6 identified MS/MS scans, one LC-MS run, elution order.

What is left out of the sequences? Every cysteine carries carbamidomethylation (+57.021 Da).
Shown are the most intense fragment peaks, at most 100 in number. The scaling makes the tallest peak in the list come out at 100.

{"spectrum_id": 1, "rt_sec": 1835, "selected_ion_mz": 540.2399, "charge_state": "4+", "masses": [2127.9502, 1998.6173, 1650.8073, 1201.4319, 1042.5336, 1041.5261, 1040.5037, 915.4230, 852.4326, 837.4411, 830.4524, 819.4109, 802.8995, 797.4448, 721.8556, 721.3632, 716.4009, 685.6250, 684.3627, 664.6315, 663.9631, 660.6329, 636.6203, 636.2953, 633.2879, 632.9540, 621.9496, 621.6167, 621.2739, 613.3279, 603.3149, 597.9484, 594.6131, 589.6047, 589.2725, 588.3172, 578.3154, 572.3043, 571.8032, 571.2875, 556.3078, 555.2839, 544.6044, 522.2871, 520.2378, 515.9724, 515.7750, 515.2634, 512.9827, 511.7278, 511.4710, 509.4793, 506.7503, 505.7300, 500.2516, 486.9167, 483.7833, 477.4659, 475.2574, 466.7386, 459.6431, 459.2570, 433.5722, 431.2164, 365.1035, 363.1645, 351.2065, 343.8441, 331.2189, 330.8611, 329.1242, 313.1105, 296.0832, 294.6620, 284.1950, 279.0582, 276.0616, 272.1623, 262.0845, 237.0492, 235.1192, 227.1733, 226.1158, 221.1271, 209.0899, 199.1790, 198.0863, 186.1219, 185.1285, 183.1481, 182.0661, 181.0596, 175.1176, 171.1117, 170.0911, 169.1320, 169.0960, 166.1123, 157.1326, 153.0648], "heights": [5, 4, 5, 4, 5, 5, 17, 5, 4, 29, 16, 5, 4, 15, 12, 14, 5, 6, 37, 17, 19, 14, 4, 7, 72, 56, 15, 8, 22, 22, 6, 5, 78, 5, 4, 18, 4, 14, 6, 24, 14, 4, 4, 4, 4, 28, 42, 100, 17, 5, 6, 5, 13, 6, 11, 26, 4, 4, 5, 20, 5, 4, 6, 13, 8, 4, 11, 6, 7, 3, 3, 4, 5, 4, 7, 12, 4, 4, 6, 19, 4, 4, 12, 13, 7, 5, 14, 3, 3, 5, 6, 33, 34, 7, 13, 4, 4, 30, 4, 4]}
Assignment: NM(ox)DCYCRIPACIAGERR 0.99
Modified residues: oxidation on M2; Calculated monoisotopic mass: 2156.9336 Da
What each peak is: [(166.1123, "y2++"), (175.1176, "y1"), (198.0863, "b2-CH4SO"), (262.0845, "b2"), (294.6620, "y5++"), (313.1105, "b3-CH4SO"), (329.1242, "PAC internal"), (331.2189, "y2"), (343.8441, "y9+++"), (351.2065, "y6++"), (431.2164, "y7++"), (433.5722, "y11+++"), (466.7386, "y8++"), (486.9167, "y12+++"), (500.2516, "y4-NH3"), (506.7503, "y9-NH3++"), (511.7278, "y16++++"), (515.2634, "y9++"), (571.2875, "y5-NH3"), (571.8032, "y10++"), (588.3172, "y5"), (594.6131, "y14+++"), (632.9540, "y15+++"), (633.2879, "y15+++ isotope"), (721.3632, "y12-NH3++")]

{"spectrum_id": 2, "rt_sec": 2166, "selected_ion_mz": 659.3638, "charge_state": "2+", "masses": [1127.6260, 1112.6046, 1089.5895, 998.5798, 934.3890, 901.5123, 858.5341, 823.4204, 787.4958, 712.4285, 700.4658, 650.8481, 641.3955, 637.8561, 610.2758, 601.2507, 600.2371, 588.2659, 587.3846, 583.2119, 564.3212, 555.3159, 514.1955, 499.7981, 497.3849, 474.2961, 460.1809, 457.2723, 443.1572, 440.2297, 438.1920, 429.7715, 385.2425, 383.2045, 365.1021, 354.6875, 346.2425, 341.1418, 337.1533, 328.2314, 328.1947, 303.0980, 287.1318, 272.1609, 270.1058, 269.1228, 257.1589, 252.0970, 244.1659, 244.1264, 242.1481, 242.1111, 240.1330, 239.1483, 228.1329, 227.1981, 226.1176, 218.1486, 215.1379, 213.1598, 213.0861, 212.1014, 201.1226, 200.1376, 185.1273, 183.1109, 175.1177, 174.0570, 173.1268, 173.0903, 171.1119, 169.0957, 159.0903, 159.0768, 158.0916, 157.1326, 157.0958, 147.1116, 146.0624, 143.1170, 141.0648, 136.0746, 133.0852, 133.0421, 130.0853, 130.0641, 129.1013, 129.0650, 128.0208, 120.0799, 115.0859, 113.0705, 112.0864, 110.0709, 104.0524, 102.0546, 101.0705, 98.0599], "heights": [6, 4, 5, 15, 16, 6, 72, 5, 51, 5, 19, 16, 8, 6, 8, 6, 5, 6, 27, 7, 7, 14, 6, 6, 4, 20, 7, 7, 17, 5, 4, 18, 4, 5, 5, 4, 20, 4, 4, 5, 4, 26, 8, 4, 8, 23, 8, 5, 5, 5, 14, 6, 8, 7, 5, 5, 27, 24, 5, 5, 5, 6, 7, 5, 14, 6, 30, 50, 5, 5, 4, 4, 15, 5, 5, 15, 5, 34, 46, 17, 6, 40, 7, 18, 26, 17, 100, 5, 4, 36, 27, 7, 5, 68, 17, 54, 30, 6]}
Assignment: (carb)-MERASLIQKAK 0.90
Modified residues: carbamylation on the N-terminus; Calculated monoisotopic mass: 1316.7235 Da
What each peak is: [(101.0705, "Q immonium"), (102.0546, "E immonium"), (104.0524, "M immonium"), (112.0864, "R-NH3 immonium"), (129.1013, "y1-H2O"), (130.0853, "y1-NH3"), (147.1116, "y1"), (200.1376, "y2-H2O"), (201.1226, "y2-NH3"), (218.1486, "y2"), (272.1609, "ASL internal"), (328.1947, "QKA internal"), (328.2314, "y3-H2O"), (346.2425, "y3"), (385.2425, "y7-H2O++"), (429.7715, "y8++"), (457.2723, "y4-NH3"), (474.2961, "y4"), (587.3846, "y5"), (650.8481, "prec-NH3++"), (700.4658, "y6"), (787.4958, "y7"), (858.5341, "y8")]

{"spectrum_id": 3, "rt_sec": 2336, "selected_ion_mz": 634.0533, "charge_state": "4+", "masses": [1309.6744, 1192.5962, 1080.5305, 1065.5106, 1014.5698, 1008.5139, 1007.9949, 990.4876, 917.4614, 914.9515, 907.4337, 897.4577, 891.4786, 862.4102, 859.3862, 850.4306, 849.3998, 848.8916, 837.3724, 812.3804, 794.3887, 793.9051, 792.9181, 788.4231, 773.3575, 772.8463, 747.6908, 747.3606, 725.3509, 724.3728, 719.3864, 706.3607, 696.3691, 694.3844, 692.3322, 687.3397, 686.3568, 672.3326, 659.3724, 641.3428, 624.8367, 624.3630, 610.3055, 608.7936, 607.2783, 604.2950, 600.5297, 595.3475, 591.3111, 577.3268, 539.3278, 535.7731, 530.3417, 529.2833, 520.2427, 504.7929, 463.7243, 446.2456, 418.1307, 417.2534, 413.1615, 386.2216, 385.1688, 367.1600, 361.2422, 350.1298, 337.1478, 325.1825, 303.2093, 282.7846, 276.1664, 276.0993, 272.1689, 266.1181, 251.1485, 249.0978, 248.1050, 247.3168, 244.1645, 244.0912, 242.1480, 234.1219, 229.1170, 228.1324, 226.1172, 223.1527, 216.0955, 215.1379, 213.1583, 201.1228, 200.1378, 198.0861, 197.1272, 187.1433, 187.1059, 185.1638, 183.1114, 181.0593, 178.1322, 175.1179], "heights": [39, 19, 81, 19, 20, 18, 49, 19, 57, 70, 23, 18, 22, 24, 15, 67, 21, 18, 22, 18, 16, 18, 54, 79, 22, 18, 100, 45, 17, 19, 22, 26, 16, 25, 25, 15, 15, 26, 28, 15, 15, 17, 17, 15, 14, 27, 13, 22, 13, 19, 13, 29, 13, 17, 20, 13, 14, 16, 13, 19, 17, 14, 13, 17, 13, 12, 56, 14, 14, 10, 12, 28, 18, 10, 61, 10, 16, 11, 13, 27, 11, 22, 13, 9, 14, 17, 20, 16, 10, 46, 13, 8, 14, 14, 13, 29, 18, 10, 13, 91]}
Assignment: (carb)-TMQDSVEDFKTKYEEEINKR 0.99
Modified residues: carbamylation on the N-terminus; Calculated monoisotopic mass: 2532.1802 Da
What each peak is: [(175.1179, "y1"), (248.1050, "a2"), (276.0993, "b2"), (303.2093, "y2"), (417.2534, "y3"), (530.3417, "y4"), (610.3055, "y14+++"), (659.3724, "y5"), (672.3326, "y16+++"), (719.3864, "y11++"), (788.4231, "y6"), (792.9181, "y12++"), (850.4306, "y13++"), (914.9515, "y14++"), (917.4614, "y7"), (1007.9949, "y16++"), (1065.5106, "y17++"), (1080.5305, "y8"), (1309.6744, "y10")]

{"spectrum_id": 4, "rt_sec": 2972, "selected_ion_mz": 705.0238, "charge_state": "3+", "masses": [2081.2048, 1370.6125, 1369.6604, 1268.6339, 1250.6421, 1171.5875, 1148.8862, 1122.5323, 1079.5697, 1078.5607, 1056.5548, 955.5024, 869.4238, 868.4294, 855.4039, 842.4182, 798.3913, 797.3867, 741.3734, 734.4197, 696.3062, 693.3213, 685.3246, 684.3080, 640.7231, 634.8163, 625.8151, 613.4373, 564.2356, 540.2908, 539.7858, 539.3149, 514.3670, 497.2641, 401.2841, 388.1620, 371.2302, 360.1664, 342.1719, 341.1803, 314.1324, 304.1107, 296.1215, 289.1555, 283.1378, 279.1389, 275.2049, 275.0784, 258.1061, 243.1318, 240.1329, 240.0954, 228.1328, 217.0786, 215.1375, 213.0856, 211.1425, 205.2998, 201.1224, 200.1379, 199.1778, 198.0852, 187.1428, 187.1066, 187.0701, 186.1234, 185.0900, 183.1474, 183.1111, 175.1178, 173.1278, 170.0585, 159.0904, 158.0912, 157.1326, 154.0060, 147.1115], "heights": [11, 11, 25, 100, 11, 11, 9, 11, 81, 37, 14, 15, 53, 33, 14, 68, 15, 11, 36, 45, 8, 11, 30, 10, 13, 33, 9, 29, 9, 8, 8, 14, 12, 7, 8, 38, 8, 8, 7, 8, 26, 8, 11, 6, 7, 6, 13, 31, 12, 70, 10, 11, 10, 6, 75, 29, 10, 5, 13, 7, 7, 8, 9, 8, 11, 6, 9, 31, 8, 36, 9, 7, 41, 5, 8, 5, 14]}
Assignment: LEICNLTPDTLTSDTYKK with an M+1 precursor 0.90
Modified residues: only the fixed ones; Calculated monoisotopic mass: 2111.0456 Da
What each peak is: [(147.1115, "y1"), (215.1375, "a2"), (243.1318, "b2"), (275.2049, "y2"), (296.1215, "TPD-H2O internal"), (304.1107, "TSD internal"), (314.1324, "TPD internal"), (388.1620, "ICN internal"), (539.3149, "y4"), (625.8151, "y11-H2O++"), (634.8163, "y11++"), (741.3734, "y6"), (842.4182, "y7"), (955.5024, "y8"), (1056.5548, "y9"), (1171.5875, "y10"), (1268.6339, "y11"), (1369.6604, "y12")]

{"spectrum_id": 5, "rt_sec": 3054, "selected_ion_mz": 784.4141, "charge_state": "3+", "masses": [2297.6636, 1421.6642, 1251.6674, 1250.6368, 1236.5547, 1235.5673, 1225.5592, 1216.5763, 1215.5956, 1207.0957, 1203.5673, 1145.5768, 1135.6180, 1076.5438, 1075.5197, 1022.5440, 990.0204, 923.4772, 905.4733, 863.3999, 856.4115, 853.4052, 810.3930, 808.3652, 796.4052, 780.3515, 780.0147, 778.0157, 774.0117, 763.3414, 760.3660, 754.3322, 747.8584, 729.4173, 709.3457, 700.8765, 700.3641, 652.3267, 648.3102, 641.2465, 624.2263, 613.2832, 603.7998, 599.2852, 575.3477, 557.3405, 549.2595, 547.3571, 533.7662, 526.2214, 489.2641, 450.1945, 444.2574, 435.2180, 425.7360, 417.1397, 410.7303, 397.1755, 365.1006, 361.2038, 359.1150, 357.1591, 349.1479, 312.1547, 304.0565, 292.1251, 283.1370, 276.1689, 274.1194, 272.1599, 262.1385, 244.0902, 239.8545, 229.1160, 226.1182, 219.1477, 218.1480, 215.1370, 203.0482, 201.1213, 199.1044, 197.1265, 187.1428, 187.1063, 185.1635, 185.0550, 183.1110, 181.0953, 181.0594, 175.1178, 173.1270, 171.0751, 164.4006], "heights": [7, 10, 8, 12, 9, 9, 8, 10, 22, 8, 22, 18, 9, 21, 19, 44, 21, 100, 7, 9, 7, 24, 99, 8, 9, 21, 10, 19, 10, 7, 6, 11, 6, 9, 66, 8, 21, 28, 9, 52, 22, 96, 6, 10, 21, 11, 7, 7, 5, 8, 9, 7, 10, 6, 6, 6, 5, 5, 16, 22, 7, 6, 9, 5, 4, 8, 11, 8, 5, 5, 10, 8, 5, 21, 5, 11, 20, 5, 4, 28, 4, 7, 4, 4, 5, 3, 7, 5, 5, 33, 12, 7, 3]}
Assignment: VFKSLPGQNEDLVLTGYQVDK with an M+1 precursor 0.85 / another sequence or form 0.15
Modified residues: none; Calculated monoisotopic mass: 2349.2216 Da
What each peak is: [(219.1477, "a2"), (262.1385, "y2"), (272.1599, "LTG internal"), (283.1370, "PGQ internal"), (349.1479, "GYQ internal"), (359.1150, "NED internal"), (361.2038, "y3"), (435.2180, "LTGY internal"), (444.2574, "b4-H2O"), (450.1945, "TGYQ internal"), (489.2641, "y4"), (526.2214, "PGQNE internal"), (547.3571, "a5"), (557.3405, "b5-H2O"), (575.3477, "b5"), (599.2852, "b11-H2O++"), (641.2465, "PGQNED internal"), (652.3267, "y5"), (709.3457, "y6"), (729.4173, "b7"), (810.3930, "y7"), (905.4733, "y8-H2O"), (923.4772, "y8"), (1022.5440, "y9"), (1135.6180, "y10"), (1215.5956, "b11"), (1250.6368, "y11")]

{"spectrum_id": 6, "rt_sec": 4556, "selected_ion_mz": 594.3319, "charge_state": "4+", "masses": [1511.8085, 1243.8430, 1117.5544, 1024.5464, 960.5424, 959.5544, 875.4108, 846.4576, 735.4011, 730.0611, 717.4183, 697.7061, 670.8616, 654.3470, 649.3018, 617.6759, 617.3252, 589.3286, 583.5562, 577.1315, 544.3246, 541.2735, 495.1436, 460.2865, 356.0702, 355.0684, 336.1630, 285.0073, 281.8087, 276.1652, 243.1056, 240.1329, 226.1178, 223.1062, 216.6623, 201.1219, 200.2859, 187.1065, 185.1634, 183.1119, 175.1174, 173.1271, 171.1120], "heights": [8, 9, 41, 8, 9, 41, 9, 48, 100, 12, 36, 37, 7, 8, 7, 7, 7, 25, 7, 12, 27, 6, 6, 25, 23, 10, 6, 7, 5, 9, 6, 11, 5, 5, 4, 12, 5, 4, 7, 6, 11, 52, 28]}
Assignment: AVLNQFRTDLEKLEKEITAR 0.90
Modified residues: none; Calculated monoisotopic mass: 2373.3016 Da
What each peak is: [(171.1120, "b2"), (175.1174, "y1"), (243.1056, "NQ internal"), (460.2865, "y4"), (544.3246, "y9++"), (589.3286, "y5"), (697.7061, "y17+++"), (717.4183, "y6"), (735.4011, "y18+++"), (846.4576, "y7"), (959.5544, "y8"), (1511.8085, "b13-NH3")]

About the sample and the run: This one is from Homo sapiens. Conditions of this sample: material: urine; method: MStern blot, Q Exactive, 75 min gradient, DDA. The peptides come from proteins digested with trypsin. How were the ions fragmented? By HCD.